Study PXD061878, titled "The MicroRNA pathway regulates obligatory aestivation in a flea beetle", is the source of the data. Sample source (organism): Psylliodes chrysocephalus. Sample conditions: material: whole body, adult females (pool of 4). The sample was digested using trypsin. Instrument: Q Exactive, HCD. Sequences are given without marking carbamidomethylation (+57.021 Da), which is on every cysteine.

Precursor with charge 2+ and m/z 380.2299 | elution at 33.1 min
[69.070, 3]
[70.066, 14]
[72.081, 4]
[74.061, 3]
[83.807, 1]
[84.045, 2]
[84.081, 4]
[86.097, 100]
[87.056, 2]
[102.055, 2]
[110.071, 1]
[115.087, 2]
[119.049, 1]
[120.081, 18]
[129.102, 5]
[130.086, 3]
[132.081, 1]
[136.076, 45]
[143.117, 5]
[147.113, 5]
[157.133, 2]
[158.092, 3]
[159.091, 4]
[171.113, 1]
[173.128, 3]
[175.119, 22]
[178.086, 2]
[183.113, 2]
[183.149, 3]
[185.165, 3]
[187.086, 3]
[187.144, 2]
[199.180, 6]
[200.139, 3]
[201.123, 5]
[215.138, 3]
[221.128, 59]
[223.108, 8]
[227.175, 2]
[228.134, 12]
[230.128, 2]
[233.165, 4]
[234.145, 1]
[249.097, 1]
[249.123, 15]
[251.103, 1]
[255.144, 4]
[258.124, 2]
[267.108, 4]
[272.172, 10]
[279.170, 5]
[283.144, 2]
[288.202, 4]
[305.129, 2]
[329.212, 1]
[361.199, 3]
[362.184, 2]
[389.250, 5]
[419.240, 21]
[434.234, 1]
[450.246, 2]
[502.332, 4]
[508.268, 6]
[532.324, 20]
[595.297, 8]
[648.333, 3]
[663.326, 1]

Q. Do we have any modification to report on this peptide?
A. No reportable modification.

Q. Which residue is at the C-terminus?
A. Arginine, symbol R.

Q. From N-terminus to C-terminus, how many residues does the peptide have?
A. Its length is 7 residues.

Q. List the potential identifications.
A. GGILFPR (90%)

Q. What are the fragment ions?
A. immonium L/I at 86.097, y1+ at 175.119, y3+ at 419.240, y4+ at 532.324, immonium F at 120.081, immonium P at 70.066, b3+ at 228.134, y2+ at 272.172, IL-CO internal at 199.180, GI-CO internal at 143.117, y2-NH3+ at 255.144, a3+ at 200.139, y1-NH3+ at 158.092, a2+ at 87.056, IL internal at 227.175, GI internal at 171.113

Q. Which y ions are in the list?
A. y1, y2, y3 and y4.

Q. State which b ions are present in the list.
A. b3.

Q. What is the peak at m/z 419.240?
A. m/z 419.240 = y3+; the last 3 residues (FPR), charge 1+.

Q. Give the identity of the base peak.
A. What appears at m/z 86.097 is immonium L/I, namely the immonium ion of leucine or isoleucine.